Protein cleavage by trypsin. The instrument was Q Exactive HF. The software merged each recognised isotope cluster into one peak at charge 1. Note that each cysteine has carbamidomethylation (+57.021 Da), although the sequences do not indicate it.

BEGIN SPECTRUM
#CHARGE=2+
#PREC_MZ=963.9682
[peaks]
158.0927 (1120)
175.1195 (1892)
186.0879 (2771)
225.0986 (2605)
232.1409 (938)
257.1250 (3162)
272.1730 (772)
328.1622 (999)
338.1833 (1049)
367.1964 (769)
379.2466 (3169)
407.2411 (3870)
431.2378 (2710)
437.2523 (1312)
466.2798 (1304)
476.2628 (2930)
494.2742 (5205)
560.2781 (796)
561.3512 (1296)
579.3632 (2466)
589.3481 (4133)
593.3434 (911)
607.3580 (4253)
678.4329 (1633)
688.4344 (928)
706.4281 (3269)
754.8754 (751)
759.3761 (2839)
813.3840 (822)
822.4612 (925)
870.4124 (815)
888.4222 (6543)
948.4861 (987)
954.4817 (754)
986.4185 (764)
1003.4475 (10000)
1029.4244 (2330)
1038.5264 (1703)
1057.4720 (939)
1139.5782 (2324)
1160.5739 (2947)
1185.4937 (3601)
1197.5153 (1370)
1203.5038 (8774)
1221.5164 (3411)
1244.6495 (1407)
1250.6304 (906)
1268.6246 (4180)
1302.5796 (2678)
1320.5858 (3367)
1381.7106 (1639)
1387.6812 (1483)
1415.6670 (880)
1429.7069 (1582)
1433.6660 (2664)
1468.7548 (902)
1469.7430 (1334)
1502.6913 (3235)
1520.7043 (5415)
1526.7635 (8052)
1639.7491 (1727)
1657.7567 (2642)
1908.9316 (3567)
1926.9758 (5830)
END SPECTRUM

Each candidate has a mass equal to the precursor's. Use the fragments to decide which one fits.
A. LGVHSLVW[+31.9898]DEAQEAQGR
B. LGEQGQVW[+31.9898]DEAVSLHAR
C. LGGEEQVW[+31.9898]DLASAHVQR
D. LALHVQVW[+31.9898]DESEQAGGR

(A)
Matches (b and y ions) = 16 for A, 1 for B, 1 for C and 2 for D.

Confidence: 90%
Peak identities: 158.09: y1-NH3+; 175.12: y1+; 186.09: int(QG); 225.10: int(HS); 232.14: y2+; 257.13: int(AQG); 338.18: int(HSL); 379.25: a4+; 407.24: b4+; 431.24: y4+; 437.25: int(VHSL); 466.28: a5+; 476.26: b5-H2O+; 494.27: b5+; 560.28: y5+; 579.36: a6+; 589.35: b6-H2O+; 607.36: b6+; 678.43: a7+; 706.43: b7+; 759.38: y7+; 870.41: y8-H2O+; 888.42: y8+; 986.42: y9-NH3+; 1003.45: y9+; 1203.50: y10-H2O+; 1221.52: y10+; 1302.58: y11-H2O+; 1320.59: y11+; 1415.67: y12-H2O+; 1433.67: y12+; 1502.69: y13-H2O+; 1520.70: y13+; 1639.75: y14-H2O+; 1657.76: y14+